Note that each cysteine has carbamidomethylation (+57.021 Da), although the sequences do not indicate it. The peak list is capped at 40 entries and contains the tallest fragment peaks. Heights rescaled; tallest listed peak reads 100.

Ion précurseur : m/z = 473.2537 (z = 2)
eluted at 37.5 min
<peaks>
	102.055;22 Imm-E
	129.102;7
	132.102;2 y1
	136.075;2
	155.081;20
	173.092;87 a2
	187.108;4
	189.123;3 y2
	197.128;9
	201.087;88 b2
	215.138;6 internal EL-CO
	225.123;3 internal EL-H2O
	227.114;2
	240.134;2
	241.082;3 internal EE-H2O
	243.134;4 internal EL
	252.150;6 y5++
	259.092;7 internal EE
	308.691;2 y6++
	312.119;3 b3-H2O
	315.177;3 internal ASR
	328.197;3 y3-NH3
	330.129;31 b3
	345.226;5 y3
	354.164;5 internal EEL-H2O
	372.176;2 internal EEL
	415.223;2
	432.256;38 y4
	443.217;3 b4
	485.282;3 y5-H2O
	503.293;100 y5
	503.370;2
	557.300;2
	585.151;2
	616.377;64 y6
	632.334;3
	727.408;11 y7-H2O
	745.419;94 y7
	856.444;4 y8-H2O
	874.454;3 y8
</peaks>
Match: AEELASRGL
Probability: 99%
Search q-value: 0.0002
Protein match: Inactive hydroxysteroid dehydrogenase-like protein 1 (HSDL1, Q3SXM5)
Position in protein: 84-92
Precursor neutral mass: 944.493 Da

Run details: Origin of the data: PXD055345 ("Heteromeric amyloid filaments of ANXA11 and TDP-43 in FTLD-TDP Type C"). The analysed material came from Homo sapiens. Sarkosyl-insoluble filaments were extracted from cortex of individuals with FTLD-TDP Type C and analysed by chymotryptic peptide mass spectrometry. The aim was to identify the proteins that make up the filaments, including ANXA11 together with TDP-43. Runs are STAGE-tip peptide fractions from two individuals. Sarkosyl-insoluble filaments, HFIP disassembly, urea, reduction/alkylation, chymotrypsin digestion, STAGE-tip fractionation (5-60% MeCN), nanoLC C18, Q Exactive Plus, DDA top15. The sample: material: prefrontal cortex, sarkosyl-insoluble filament extract; clinical group: FTLD-TDP type C; extract: sarkosyl-insoluble, chymotrypsin digest; fraction: 1. Digest: chymotrypsin. Acquisition: HCD on Q Exactive Plus.